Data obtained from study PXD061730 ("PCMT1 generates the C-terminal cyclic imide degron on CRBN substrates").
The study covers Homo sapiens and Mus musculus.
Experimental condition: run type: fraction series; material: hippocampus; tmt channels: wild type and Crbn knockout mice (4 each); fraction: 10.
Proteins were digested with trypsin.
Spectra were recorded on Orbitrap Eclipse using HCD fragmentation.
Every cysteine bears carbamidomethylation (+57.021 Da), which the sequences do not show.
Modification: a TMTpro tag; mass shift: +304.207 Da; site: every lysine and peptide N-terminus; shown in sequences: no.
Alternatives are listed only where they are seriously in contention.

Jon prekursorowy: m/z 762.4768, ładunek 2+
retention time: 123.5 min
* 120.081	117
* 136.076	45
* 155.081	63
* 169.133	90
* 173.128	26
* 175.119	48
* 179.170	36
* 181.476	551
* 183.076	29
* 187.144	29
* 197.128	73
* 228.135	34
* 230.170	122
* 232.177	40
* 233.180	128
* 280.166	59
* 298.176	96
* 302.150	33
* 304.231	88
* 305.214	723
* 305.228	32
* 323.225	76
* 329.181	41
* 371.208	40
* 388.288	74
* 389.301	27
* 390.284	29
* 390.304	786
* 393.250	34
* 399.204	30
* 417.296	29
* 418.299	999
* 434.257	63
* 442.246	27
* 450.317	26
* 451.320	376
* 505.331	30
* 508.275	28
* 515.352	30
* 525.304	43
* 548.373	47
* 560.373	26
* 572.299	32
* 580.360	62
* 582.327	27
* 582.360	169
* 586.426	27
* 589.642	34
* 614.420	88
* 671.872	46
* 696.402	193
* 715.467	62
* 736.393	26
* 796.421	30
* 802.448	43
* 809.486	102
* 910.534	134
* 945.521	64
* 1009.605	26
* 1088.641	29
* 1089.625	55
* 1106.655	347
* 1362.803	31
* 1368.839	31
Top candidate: IPVTLNMK
Reliability: secure
Other possibilities: none
Mods: only the fixed ones
Formula: C57[13C]14H124N12[15N]4O17S
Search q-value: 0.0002
Precursor neutral mass: 1522.939 Da
Matched peaks: 169.133 [int(PV-CO)], 197.128 [int(PV)], 228.135 [int(LN)], 280.166 [int(PVT-H2O)], 298.176 [int(PVT)], 305.214 [tag ion], 329.181 [int(TLN)], 390.304 [a1], 418.299 [b1], 451.320 [y1], 515.352 [b2], 525.304 [int(PVTLN)], 582.360 [y2], 586.426 [a3], 614.420 [b3], 696.402 [y3], 715.467 [b4], 809.486 [y4], 910.534 [y5], 1009.605 [y6], 1088.641 [y7-H2O], 1089.625 [y7-NH3], 1106.655 [y7]